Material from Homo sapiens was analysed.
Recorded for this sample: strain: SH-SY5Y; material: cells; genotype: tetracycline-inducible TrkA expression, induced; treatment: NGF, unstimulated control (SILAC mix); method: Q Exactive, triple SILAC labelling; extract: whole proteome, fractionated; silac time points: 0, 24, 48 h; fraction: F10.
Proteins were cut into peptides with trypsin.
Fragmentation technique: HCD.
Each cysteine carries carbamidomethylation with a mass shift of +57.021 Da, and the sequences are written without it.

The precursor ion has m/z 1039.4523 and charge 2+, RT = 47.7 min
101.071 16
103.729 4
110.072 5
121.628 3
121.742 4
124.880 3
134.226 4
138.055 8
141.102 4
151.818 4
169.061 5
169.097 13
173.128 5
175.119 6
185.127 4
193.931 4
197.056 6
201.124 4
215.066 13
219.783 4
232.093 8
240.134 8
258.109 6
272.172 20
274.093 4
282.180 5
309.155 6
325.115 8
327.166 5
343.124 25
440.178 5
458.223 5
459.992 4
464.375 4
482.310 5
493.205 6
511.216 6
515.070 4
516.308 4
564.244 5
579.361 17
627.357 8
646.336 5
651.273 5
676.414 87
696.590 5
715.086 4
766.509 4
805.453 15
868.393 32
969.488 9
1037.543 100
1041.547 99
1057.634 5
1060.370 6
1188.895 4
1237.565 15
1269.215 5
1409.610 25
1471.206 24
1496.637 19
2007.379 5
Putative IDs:
* [Acetyl]-GDQPAASGDSDDDEPPPLPR (prob. 0.99)
Molecular formula: C85H128N24O37; Calculated monoisotopic mass: 2076.8872 Da; Mass error: +1.4 ppm; Bonds covered: 13 of 19; From protein: Membrane-associated progesterone receptor component 1 (PGRMC1, O00264); Species: Homo sapiens
Ions assigned:
  676.414 y6+
  868.393 y17++
  1409.610 y13+
  343.124 b3+
  272.172 y2+
  1496.637 y14+
  579.361 y5+
  101.071 immonium Q
  805.453 y7+
  1237.565 y11+
  169.097 int. PA
  215.066 b2+
  240.134 int. PAA
  325.115 b3-H2O+
  511.216 b5+
  175.119 y1+
  197.056 b2-H2O+
  493.205 b5-H2O+
  651.273 b7-H2O+
  327.166 int. PAAS
  440.178 b4+
  564.244 b6-H2O+
  482.310 y4+
  141.102 int. PA-CO